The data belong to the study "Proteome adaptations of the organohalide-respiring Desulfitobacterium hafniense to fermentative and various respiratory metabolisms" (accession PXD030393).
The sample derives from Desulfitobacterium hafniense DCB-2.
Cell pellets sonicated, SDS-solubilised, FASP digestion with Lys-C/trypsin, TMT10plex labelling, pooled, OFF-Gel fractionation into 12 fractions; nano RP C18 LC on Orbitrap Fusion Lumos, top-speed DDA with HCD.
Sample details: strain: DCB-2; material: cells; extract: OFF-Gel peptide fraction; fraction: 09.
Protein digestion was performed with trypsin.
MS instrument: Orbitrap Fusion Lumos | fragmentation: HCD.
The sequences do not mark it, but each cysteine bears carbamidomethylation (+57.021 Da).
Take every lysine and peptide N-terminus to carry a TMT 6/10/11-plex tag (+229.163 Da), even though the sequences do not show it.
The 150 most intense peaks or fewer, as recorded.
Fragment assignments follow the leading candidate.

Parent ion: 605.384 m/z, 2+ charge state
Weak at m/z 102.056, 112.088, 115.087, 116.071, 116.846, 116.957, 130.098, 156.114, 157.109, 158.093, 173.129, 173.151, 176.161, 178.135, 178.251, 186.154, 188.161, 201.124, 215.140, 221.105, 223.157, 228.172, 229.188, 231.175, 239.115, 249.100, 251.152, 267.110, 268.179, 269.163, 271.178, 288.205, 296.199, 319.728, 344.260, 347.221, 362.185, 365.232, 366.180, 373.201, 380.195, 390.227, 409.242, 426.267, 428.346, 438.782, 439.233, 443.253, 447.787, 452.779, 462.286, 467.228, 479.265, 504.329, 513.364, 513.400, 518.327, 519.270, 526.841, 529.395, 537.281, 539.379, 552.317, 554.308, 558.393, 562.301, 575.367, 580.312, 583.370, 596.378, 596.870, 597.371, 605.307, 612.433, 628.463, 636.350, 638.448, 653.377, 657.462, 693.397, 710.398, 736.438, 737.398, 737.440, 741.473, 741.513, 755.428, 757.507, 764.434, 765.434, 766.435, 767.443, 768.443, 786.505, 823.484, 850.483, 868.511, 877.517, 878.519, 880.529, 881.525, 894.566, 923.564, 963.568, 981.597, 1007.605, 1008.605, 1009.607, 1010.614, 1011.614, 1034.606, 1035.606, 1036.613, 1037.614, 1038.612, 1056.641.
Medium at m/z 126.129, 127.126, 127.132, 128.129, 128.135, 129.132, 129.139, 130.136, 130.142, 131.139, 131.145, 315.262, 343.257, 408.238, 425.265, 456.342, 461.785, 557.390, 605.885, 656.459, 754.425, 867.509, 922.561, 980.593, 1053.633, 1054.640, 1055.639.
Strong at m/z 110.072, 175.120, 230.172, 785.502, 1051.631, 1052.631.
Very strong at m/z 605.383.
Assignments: 175.12 = y1 +R; 288.21 = y2 +I; 425.27 = y3 +H; 554.31 = y4 +E; 653.38 = y5 +V; 754.43 = y6 +T; 867.51 = y7 +I; 343.26 = b1 +L; 456.34 = b2 +I; 557.39 = b3 +T; 656.46 = b4 +V; 785.50 = b5 +E; 922.56 = b6 +H; 461.79 = b6^2; 518.33 = b7^2 +I; 157.11 = y1-H2O; 158.09 = y1-NH3; 271.18 = y2-NH3; 408.24 = y3-NH3; 537.28 = y4-NH3; 636.35 = y5-NH3; 737.40 = y6-NH3; 850.48 = y7-NH3; 539.38 = b3-H2O; 638.45 = b4-H2O; 452.78 = b6-H2O^2; 315.26 = a1; 428.35 = a2; 529.40 = a3; 628.46 = a4; 757.51 = a5; 894.57 = a6; 596.38 = precursor-H2O^2; 596.87 = precursor-NH3^2; 605.38 = precursor^2; 173.13 = int. TV-CO; 201.12 = int. TV; 215.14 = int. IT; 223.16 = int. HI-CO; 239.12 = int. EH-CO; 249.10 = int. EH-H2O; 251.15 = int. HI; 267.11 = int. EH; 362.19 = int. EHI-H2O; 366.18 = int. VEH; 380.20 = int. EHI; 443.25 = int. ITVE; 467.23 = int. TVEH; 479.27 = int. VEHI; 102.06 = imm(E); 110.07 = imm(H); 112.09 = imm(R-NH3); 230.17 = cleaved tag; 126.13 = reporter; 127.13 = reporter; 127.13 = reporter; 128.13 = reporter; 128.14 = reporter; 129.13 = reporter; 129.14 = reporter; 130.14 = reporter; 130.14 = reporter; 131.14 = reporter; 131.15 = reporter; 231.18 = cleaved tag 13C; 344.26 = b1 13C; 409.24 = y3-NH3 13C; 426.27 = y3 13C; 462.29 = b6^2 13C; 558.39 = b3 13C; 597.37 = precursor-NH3^2 13C; 605.89 = precursor^2 13C; 657.46 = b4 13C; 755.43 = y6 13C; 786.51 = b5 13C; 868.51 = y7 13C; 923.56 = b6 13C
Possible identities:
1. LITVEHIR | secure
Formula: C52[13C]4H97N14[15N]O14
Intensity explained: 75%
Backbone bonds with an ion: 7 of 7
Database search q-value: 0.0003
Taxon: Desulfitobacterium hafniense
Order taken from the database: none